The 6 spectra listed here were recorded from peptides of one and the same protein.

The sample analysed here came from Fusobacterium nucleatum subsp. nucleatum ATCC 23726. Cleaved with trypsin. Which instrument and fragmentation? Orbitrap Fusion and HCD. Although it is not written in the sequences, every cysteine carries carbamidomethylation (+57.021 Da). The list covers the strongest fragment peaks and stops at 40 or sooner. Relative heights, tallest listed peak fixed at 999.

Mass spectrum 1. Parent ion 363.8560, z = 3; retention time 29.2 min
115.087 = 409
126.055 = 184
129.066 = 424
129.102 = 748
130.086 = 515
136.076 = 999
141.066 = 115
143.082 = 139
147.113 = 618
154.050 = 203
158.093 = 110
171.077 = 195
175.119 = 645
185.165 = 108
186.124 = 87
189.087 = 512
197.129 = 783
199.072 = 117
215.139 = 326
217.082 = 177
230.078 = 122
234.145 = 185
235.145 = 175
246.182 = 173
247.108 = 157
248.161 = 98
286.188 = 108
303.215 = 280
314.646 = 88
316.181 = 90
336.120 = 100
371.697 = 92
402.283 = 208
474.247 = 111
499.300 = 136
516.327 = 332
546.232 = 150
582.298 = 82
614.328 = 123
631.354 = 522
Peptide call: EISEDNVKR (prob. 99%)
Ion assignments: {"175.119": "y1", "631.354": "y5", "516.327": "y4", "215.139": "a2", "303.215": "y2", "402.283": "y3", "499.300": "y4-NH3", "614.328": "y5-NH3", "158.093": "y1-NH3", "286.188": "y2-NH3", "371.697": "y6-H2O++", "316.181": "y5++"}

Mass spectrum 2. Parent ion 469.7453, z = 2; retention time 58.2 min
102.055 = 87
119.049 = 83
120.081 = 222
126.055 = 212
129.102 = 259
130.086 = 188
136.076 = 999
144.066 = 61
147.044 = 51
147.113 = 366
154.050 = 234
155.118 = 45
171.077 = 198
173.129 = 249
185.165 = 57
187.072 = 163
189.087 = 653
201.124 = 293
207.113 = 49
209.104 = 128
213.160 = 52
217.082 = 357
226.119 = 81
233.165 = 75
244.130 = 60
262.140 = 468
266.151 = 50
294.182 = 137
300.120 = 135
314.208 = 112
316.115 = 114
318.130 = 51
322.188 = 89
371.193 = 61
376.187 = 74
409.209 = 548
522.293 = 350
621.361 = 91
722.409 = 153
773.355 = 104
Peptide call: SETVIFDK (prob. 99%)
Ion assignments: {"189.087": "a2", "409.209": "y3", "262.140": "y2", "147.113": "y1", "217.082": "b2", "522.293": "y4", "201.124": "int TV", "129.102": "y1-H2O", "173.129": "int TV-CO", "120.081": "imm. F", "130.086": "y1-NH3", "722.409": "y6", "300.120": "b3-H2O", "314.208": "int TVI", "621.361": "y5", "102.055": "imm. E", "376.187": "int IFD", "244.130": "y2-H2O", "185.165": "int VI-CO", "213.160": "int VI", "318.130": "b3"}

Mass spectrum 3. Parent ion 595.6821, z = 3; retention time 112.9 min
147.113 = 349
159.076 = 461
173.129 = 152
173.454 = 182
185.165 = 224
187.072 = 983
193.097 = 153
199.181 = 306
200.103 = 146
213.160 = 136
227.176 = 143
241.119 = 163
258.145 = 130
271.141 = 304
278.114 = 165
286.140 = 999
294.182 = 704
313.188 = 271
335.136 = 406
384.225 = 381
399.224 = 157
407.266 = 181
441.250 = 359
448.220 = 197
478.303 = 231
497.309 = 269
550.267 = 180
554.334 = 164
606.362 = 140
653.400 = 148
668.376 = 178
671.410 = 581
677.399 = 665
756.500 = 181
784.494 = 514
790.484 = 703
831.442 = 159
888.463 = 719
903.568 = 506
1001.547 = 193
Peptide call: KIVTTAGLLGYNLFFK (prob. 99%)
Ion assignments: {"888.463": "y7", "294.182": "y2", "671.410": "b7", "784.494": "b8", "335.136": "int GYN", "441.250": "y3", "147.113": "y1", "448.220": "int LGYN", "1001.547": "y8", "756.500": "a8", "668.376": "y5", "554.334": "y4", "831.442": "y6", "653.400": "b7-H2O"}

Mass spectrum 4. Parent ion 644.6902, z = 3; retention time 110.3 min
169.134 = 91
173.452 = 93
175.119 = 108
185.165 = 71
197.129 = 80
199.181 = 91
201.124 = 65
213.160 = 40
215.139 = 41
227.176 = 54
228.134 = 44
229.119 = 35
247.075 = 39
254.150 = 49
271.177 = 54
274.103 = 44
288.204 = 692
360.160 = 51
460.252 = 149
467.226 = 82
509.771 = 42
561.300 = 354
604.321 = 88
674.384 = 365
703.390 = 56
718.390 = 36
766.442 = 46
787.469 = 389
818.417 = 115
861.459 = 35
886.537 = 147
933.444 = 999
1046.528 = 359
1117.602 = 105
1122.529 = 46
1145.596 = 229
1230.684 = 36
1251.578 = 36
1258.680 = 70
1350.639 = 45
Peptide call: LRNYGVDDIVLLTGDLR (prob. 99%)
Ion assignments: {"933.444": "b8", "288.204": "y2", "787.469": "y7", "674.384": "y6", "1046.528": "b9", "561.300": "y5", "1145.596": "b10", "460.252": "y4", "886.537": "y8", "818.417": "b7", "175.119": "y1", "1117.602": "a10", "199.181": "int LL-CO", "604.321": "b5", "467.226": "b8++", "197.129": "int LT-H2O", "185.165": "int IV-CO", "1258.680": "b11", "201.124": "int DI-CO", "703.390": "b6", "271.177": "y2-NH3", "227.176": "int LL", "274.103": "int TGD", "215.139": "int LT", "213.160": "int IV", "1230.684": "a11", "229.119": "int DI"}

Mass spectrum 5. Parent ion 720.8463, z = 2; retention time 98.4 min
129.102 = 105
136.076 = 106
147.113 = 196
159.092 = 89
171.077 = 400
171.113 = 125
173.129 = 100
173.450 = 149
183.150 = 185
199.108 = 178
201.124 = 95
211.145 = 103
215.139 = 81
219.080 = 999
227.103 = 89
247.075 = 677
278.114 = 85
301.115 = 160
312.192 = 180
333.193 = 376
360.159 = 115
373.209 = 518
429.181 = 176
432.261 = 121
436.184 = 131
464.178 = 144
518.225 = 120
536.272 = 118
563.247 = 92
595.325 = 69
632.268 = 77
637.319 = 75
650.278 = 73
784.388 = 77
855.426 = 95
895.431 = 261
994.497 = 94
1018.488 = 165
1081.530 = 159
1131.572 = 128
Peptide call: DMLSVGENYVWK (prob. 99%)
Ion assignments: {"219.080": "a2", "247.075": "b2", "333.193": "y2", "895.431": "y7", "147.113": "y1", "429.181": "b4-H2O", "301.115": "int GEN", "1081.530": "y9", "464.178": "int GENY", "432.261": "y3", "360.159": "b3", "136.076": "imm. Y", "129.102": "y1-H2O", "173.129": "int LS-CO", "201.124": "int LS", "994.497": "y8", "159.092": "imm. W", "278.114": "int NY", "595.325": "y4"}

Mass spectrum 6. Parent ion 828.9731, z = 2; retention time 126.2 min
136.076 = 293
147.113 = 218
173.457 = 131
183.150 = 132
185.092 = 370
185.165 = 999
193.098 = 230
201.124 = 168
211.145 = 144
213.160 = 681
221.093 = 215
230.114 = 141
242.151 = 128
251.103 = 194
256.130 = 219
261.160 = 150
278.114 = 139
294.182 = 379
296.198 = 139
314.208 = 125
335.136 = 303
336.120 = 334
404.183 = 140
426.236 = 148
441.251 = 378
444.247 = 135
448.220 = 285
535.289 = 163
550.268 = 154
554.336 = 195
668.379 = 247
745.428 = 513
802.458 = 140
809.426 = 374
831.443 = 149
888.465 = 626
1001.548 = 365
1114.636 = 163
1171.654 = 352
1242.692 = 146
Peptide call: IVTTAGLLGYNLFFK (prob. 99%)
Ion assignments: {"185.165": "a2", "213.160": "b2", "888.465": "y7", "294.182": "y2", "441.251": "y3", "1001.548": "y8", "1171.654": "y10", "335.136": "int GYN", "136.076": "imm. Y", "448.220": "int LGYN", "668.379": "y5", "193.098": "int GY-CO", "147.113": "y1", "221.093": "int GY", "554.336": "y4", "201.124": "int VT", "1114.636": "y9", "261.160": "int LF", "831.443": "y6", "1242.692": "y11", "230.114": "int TAG", "278.114": "int YN", "296.198": "b3-H2O", "242.151": "int AGL", "314.208": "b3"}

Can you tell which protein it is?
Heavy metal translocating P-type ATPase (HMPREF0397_1123, D5RD38).

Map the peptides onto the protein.
KIVTTAGLLGYNLFFK (117-132), IVTTAGLLGYNLFFK (118-132), DMLSVGENYVWK (223-234), EISEDNVKR (235-243), SETVIFDK (415-422), LRNYGVDDIVLLTGDLR (567-583).

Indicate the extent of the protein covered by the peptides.
A total of 62 of 735 residues (8%).